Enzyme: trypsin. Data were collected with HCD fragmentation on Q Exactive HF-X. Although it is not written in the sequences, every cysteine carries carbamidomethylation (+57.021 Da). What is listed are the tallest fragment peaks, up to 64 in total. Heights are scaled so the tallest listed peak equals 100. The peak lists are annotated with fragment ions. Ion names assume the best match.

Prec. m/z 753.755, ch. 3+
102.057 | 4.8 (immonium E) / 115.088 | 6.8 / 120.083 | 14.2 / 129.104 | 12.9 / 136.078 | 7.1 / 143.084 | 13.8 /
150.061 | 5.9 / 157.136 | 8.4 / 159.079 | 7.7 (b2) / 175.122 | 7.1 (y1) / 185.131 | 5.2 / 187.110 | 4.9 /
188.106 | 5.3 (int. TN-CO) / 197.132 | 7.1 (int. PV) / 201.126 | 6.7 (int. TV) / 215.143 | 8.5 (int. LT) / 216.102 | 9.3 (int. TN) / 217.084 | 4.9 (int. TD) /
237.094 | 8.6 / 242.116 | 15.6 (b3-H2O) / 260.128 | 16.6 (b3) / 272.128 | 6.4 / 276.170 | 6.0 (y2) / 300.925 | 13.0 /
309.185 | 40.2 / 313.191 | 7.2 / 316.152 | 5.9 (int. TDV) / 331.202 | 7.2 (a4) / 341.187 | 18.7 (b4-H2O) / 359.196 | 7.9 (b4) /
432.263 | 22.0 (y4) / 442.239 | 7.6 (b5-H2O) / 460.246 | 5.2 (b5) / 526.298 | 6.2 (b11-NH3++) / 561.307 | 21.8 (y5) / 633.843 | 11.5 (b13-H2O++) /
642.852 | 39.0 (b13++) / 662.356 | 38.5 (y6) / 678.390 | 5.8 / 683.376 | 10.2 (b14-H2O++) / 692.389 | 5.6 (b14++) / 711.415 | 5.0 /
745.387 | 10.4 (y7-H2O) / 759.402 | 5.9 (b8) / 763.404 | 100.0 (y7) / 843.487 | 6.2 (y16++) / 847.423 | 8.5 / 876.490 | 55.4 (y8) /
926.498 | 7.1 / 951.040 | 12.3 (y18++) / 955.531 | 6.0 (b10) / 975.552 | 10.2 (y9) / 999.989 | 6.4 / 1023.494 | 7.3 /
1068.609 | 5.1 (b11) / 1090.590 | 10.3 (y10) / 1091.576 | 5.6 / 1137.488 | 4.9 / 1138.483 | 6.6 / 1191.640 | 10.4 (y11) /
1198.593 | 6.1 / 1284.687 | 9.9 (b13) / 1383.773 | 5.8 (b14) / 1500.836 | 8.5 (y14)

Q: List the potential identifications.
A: TGTVTNGKPVLTDVITTEGVTR (near certain)